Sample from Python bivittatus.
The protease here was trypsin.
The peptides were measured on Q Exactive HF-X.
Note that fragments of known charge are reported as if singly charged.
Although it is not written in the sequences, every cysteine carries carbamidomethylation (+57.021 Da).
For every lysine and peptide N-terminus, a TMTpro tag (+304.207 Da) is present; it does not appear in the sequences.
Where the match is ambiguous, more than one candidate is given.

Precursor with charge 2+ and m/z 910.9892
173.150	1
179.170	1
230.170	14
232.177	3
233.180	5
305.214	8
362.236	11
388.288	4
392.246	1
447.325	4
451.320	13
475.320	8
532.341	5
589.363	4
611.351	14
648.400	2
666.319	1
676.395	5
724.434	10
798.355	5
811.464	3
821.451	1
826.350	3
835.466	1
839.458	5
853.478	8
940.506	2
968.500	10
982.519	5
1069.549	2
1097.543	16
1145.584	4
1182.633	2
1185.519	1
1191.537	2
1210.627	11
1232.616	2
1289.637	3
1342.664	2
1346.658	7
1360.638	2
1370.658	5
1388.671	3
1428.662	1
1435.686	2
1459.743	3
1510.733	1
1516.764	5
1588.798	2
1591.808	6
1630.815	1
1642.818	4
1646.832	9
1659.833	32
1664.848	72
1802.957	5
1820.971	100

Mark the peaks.
- whole tag, 305.21
- b1, 362.24
- a2, 447.33
- y1, 451.32
- b2, 475.32
- b3, 532.34
- b4, 589.36
- y2, 611.35
- a5, 648.40
- b5, 676.40
- y3, 724.43
- a6, 811.46
- b6-H2O, 821.45
- y4-H2O, 835.47
- b6, 839.46
- y4, 853.48
- a7, 940.51
- b7, 968.50
- y5, 982.52
- a8, 1069.55
- b8, 1097.54
- y6, 1145.58
- a9, 1182.63
- b9, 1210.63
- y7, 1232.62
- y8, 1289.64
- a10, 1342.66
- y9, 1346.66
- b10, 1370.66
- y10, 1459.74
- p, 1820.97

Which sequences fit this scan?
* GLGGSYEELCK | confident

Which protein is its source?
Long-chain-fatty-acid--CoA ligase (ACSL1, A0A9F2QTX3), residues 616 to 626.

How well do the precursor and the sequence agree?
The m/z calculates to 910.9890, so the error is +0.2 ppm.

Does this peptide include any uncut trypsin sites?
None were missed.